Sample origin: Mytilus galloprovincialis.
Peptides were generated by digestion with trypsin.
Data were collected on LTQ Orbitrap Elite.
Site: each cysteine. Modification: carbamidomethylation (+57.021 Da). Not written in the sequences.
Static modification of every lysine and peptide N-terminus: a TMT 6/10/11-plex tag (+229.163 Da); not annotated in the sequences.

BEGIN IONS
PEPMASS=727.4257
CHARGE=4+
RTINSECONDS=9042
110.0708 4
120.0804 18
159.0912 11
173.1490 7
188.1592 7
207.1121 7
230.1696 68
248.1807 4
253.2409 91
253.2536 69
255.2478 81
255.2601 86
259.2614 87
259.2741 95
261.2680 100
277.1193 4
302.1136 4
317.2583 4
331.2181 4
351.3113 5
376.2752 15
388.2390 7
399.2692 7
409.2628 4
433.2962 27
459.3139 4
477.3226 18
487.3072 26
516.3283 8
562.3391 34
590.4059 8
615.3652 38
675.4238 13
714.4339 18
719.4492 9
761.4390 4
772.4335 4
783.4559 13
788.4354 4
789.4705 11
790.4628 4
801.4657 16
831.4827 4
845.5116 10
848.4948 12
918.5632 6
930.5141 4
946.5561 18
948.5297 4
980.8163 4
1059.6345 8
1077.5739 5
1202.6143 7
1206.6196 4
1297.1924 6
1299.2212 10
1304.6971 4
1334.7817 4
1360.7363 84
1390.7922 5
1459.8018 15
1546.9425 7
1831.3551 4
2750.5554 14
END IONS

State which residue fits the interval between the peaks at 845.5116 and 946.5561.
Spacing 101.0445 -> threonine (T), residue mass 101.0477.

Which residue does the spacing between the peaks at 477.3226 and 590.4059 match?
Delta = 113.0833; match: leucine or isoleucine (L/I) (residue mass 113.0841).

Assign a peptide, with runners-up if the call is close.
EKETLWDVLEKEELTK (very high)

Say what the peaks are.
159.09 imm(W)
230.17 intact tag
331.22 a1
376.28 y1
459.31 y2-H2O
477.32 y2
516.33 y9³⁺
590.41 y3
719.45 y4
831.48 y10²⁺
845.51 b3
848.49 y5
918.56 a4
946.56 b4
1059.63 b5
1334.78 y7
1360.74 b7
1459.80 b8
1546.94 y9
Probably co-isolated: SAVQVSFESNLNIEGK [z=3] - b2 388.24, y2 433.30, b3 487.31, y3 562.34, b4 615.37, y4 675.42, b5 714.43, y5 789.47, b6 801.47, b7 948.53, b8 1077.57